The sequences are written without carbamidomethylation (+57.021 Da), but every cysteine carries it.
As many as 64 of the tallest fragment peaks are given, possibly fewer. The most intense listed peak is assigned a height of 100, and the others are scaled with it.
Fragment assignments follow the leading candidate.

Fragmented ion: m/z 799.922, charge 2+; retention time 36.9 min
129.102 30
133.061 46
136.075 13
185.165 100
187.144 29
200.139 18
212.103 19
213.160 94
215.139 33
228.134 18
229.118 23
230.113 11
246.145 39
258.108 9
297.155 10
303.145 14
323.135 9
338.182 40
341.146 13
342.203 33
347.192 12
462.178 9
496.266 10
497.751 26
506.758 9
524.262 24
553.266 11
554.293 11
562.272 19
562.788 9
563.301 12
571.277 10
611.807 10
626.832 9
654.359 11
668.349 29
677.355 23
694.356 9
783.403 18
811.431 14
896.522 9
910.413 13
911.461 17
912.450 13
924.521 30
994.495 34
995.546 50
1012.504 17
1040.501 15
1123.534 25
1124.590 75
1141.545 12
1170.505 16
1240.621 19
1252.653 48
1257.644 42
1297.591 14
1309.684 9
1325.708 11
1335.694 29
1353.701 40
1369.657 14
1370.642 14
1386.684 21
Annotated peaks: 133.06 -> y1, 246.15 -> y2, 347.19 -> y3, 1257.64 -> y11, 1386.68 -> y12, 213.16 -> b2, 342.20 -> b3, 811.43 -> b7, 924.52 -> b8, 995.55 -> b9, 1124.59 -> b10, 1252.65 -> b11, 626.83 -> b11 2+, 1353.70 -> b12, 677.36 -> b12 2+, 228.13 -> y2-H2O, 229.12 -> y2-NH3, 1240.62 -> y11-NH3, 1369.66 -> y12-NH3, 554.29 -> b10-NH3 2+, 1335.69 -> b12-H2O, 668.35 -> b12-H2O 2+, 185.17 -> a2, 896.52 -> a8, 1325.71 -> a12, 187.14 -> int. TL-CO, 212.10 -> int. QT-H2O, 215.14 -> int. TL, 230.11 -> int. QT, 258.11 -> int. EQ, 654.36 -> int. PSRELA
Best candidate: IVEPSRELAEQTLN
Confidence: 99%
Modifications: none; Formula: C68H115N19O25; Theoretical neutral mass: 1597.8312 Da; Explained intensity: 65%; Bond coverage: 9 of 13; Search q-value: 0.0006; Protein: ATP-dependent RNA helicase DDX1 (DDX1, Q92499); Protein positions: 291-304; Observed mass: 1597.829 Da; Order not shown by the fragments: I1-V2, P4-E7

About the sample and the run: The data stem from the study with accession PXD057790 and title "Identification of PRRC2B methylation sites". Origin (species): Homo sapiens. For digestion, chymotrypsin was used. For these measurements the instrument was Q Exactive and fragmentation was done by HCD.